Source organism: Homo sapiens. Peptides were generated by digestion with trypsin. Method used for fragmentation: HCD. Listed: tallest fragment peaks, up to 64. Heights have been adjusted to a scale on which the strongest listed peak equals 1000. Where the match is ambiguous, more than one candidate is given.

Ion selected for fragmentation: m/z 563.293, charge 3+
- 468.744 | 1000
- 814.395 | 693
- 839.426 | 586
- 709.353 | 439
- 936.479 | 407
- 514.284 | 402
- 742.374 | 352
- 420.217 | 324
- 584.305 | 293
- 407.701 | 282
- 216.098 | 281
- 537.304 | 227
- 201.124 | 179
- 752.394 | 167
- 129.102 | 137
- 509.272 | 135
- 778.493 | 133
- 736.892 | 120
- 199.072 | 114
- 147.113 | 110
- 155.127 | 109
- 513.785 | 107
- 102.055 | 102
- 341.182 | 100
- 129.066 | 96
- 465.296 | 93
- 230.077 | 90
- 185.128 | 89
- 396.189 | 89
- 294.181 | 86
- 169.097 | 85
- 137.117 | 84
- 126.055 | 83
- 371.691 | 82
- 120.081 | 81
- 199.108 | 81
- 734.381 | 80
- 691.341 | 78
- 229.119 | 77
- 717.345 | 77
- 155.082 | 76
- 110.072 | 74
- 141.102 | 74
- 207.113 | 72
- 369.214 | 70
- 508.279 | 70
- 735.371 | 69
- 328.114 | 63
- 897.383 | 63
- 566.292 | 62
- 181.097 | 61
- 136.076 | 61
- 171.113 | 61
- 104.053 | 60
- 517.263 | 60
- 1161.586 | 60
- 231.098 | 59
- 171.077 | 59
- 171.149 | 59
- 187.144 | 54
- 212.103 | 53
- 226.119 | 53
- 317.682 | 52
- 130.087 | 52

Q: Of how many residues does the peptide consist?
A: 17 residues.

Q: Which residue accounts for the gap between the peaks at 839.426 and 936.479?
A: The peaks are 97.053 apart, matching proline (P) with residue mass 97.053.

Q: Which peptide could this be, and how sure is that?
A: TNPTIGPAPPPQGPTDK
Certainty: firm
Alternatives: nothing close

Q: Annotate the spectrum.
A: 468.74 (y9(2+)); 839.43 (y8); 936.48 (y9); 742.37 (y7); 420.22 (y8(2+)); 584.31 (b6); 216.10 (b2); 537.30 (int(PTIGPA)); 752.39 (b8); 129.10 (y1-H2O); 509.27 (b5-H2O); 736.89 (y15(2+)); 199.07 (b2-NH3); 147.11 (y1); 396.19 (b4-H2O); 169.10 (int(PA)); 371.69 (y7(2+)); 199.11 (int(PT)); 734.38 (b8-H2O); 155.08 (int(GP)); 141.10 (int(PA-CO)); 369.21 (int(PTIG)); 735.37 (b8-NH3); 566.29 (b6-H2O); 181.10 (int(PT-H2O)); 171.11 (int(IG)); 517.26 (y5); 1161.59 (y12); 212.10 (int(NP)); 226.12 (int(PQ)); 130.09 (y1-NH3)